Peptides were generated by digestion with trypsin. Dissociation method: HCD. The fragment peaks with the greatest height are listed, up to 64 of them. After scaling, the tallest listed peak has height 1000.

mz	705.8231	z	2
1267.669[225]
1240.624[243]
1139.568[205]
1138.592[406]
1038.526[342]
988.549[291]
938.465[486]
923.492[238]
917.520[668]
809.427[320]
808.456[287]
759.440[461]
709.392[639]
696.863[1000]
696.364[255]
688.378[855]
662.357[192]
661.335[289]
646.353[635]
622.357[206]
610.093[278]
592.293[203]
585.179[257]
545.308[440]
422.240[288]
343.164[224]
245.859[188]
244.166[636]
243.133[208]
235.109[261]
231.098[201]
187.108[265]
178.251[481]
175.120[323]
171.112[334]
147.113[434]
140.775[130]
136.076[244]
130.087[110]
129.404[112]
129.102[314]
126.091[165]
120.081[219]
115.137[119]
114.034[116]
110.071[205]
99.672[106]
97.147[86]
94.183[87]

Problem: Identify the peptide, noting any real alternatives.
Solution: EENDDVSTVFQK (99%)

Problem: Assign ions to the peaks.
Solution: 120.08 imm(F); 129.10 y1-H2O; 130.09 y1-NH3; 147.11 y1; 231.10 a2; 422.24 y3; 585.18 b5-H2O; 622.36 y5; 709.39 y6; 808.46 y7; 923.49 y8; 1038.53 y9

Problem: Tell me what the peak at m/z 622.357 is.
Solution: m/z 622.357 represents y5, namely the last 5 residues (TVFQK), charge 1+.